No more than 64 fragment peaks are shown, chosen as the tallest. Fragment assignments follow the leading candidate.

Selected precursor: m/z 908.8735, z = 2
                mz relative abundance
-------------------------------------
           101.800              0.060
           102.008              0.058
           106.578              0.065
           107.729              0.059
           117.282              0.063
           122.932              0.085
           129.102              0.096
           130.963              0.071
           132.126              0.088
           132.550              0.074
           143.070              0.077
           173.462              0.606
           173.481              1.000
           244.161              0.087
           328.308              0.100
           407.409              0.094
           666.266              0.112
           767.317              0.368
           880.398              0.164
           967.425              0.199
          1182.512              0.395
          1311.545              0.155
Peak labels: 129.10 (y1-H2O+), 666.27 (y5+), 767.32 (y6+), 880.40 (y7+), 967.43 (y8+), 1182.51 (y10+), 1311.55 (y11+)
Shortlist:
* SDDSTESQSITC(cam)EETK - 90%
PTMs: carbamidomethylation on C12
Share of listed intensity explained: 37%
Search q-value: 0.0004
Protein match: Membrane cofactor-like isoform X1 (ROHU_020367, A0A498N5G2)
Protein positions: 268-283
Protein's organism: Labeo rohita
Neutral mass: 1815.732 Da
Residues whose order the peaks leave open: S1-T5, S7-Q8, C12-K16

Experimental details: The sample was prepared from Labeo rohita. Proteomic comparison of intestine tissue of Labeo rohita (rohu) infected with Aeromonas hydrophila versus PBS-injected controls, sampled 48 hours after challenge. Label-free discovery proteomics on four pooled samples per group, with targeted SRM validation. Conditions of this sample: material: intestine tissue; treatment: vehicle (PBS injection); time: 48 hours post infection. Digestion was done with trypsin. MS2 spectra: HCD, acquired on Orbitrap Fusion.